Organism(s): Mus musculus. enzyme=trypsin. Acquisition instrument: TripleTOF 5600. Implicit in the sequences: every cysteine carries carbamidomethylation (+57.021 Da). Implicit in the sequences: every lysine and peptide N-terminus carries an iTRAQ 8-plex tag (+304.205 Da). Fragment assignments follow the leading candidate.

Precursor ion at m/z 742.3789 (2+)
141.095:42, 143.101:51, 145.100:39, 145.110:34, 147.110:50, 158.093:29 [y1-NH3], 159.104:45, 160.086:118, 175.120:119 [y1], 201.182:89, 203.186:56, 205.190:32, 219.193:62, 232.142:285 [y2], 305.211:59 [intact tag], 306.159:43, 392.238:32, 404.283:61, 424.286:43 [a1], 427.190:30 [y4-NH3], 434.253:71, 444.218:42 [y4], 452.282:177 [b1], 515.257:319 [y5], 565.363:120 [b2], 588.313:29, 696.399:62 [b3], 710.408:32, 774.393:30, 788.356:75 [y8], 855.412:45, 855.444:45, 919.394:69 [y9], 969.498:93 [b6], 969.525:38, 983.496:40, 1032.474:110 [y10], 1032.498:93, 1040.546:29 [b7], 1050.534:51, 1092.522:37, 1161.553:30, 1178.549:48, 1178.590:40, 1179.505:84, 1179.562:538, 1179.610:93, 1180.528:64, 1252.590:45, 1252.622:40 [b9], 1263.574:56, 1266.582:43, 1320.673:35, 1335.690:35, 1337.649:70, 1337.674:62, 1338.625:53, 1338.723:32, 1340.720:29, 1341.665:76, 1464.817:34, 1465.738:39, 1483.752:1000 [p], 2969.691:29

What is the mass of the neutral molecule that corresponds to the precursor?
1482.743 Da, which is the difference m/z − 1.00728 multiplied by 2.

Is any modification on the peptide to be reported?
No, none to report.

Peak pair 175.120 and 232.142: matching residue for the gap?
Delta = 57.022; match: glycine (G) (residue mass 57.021).

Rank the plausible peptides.
  FLMGTDAPDGR [firm]